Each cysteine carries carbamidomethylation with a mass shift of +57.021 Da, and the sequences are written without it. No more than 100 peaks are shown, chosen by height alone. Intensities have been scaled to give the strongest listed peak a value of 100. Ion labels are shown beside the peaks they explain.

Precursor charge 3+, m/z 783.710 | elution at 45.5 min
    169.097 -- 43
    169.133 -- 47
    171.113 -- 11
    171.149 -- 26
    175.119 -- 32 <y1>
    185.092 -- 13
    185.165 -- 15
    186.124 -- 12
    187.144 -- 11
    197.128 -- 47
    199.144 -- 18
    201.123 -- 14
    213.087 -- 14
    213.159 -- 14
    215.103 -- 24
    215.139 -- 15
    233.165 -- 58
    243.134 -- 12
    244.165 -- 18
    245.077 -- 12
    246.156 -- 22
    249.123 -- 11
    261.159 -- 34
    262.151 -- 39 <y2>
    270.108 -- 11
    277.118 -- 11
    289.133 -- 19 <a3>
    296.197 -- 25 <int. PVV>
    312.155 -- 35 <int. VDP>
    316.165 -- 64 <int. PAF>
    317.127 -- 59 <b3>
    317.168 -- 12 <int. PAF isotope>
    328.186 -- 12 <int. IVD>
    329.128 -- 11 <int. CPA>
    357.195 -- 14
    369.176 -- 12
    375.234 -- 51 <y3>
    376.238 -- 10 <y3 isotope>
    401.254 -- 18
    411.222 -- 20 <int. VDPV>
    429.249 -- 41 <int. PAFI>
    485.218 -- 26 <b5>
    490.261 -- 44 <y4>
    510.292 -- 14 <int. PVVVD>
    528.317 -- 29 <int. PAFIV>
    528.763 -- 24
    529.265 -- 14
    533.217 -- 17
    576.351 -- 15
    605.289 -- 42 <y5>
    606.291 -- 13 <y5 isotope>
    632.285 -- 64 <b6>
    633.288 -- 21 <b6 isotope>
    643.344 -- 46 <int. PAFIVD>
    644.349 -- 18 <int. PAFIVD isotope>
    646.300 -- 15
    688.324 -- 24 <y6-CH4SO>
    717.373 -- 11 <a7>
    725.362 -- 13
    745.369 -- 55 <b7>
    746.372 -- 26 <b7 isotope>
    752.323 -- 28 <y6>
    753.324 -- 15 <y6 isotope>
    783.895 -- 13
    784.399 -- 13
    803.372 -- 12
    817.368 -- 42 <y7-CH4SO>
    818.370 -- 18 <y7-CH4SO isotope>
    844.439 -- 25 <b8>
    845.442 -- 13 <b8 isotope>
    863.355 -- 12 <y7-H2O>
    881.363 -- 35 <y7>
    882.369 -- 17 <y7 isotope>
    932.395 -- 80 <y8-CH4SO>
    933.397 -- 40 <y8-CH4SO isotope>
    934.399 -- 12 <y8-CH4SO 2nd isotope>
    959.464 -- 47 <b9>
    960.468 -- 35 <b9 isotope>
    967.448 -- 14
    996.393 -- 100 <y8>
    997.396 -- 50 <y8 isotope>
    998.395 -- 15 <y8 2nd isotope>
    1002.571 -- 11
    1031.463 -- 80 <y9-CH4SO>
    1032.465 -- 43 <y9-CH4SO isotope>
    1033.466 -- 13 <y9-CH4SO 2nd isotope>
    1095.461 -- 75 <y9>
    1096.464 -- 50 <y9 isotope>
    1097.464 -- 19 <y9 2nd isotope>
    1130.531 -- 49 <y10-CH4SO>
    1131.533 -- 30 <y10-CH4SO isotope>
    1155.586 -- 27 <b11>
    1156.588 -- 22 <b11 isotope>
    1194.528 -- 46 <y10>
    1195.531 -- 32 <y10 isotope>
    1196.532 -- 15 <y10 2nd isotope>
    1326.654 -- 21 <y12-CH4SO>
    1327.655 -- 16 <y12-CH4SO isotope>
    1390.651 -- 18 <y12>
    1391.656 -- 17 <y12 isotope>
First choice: VGCPAFIVDPVVVDEM(+15.99)DDISR
Estimated probability: 99%
Modifications: oxidation on M16 | Chemical formula: C101H161N25O35S2 | Explained intensity: 74% | Bond coverage: 16 of 20 | Source protein: Probable butyrate kinase (buk, B5Y8N2) | Organism: Coprothermobacter proteolyticus

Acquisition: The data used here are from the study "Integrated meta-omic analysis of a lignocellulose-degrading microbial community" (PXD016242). Experimental condition: organism: SEM1b microbial consortium (Ruminiclostridium thermocellum, Coprothermobacter proteolyticus, Methanothermobacter thermautotrophicus and others); material: cells from culture; medium: spruce cellulose medium; time: 13 h. Digestion: trypsin. Which instrument and fragmentation? Q Exactive and HCD.